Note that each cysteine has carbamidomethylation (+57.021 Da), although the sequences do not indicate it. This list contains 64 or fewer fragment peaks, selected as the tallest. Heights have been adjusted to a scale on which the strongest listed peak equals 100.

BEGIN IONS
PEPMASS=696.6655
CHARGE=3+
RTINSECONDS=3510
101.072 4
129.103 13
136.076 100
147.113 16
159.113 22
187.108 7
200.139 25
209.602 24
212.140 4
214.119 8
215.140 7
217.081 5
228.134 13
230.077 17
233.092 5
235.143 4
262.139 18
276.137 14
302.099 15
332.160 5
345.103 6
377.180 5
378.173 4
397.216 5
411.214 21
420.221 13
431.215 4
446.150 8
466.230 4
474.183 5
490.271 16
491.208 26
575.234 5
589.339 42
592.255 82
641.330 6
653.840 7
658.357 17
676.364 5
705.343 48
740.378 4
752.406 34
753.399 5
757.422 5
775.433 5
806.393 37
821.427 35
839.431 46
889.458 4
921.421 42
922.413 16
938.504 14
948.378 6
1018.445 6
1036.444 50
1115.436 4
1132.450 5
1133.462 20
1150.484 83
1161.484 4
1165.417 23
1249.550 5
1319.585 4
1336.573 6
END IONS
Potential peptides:
1. M[+15.9949]KTIVYSVNDDTLTNDDK (prob. 0.99)
Mods: oxidation on M1
Precursor error: +0.9 ppm
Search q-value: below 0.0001
Organism: Liquorilactobacillus hordei
Neutral mass: 2086.975 Da
Stretches of unproven order: M1-K2, N15-D16
Fragment ions: 136.08 is imm(Y) | 1150.48 is y10 | 592.26 is y5 | 1036.44 is y9 | 705.34 is y6 | 839.43 is b7 | 589.34 is b5 | 921.42 is y8 | 806.39 is y7 | 821.43 is b7-H2O | 752.41 is b6 | 491.21 is y4 | 159.11 is int SV-CO | 411.21 is b7-H2O++ | 1133.46 is y10-NH3 | 262.14 is y2 | 230.08 is int ND | 490.27 is b4 | 147.11 is y1 | 276.14 is b2 | 938.50 is b8 | 420.22 is b7++ | 129.10 is y1-H2O | 214.12 is int VN | 446.15 is int NDDT | 187.11 is int SV | 215.14 is int TI | 1018.45 is y9-H2O | 345.10 is int NDD | 1336.57 is y12 | 1249.55 is y11 | 575.23 is y5-NH3 | 474.18 is y4-NH3 | 775.43 is b7-CH4SO | 217.08 is int DT | 377.18 is b3 | 212.14 is b2-CH4SO | 1319.59 is y12-NH3 | 431.22 is int DTLT

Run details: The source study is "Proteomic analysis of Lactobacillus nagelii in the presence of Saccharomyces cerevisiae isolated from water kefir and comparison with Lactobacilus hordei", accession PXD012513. Sample conditions: organism: Liquorilactobacillus hordei; strain: TMW 1.1822; material: whole culture cells; treatment: none (single culture); time: 10 hour; medium: water kefir medium. Peptides were produced with trypsin as the protease. Setup: Q Exactive HF, HCD.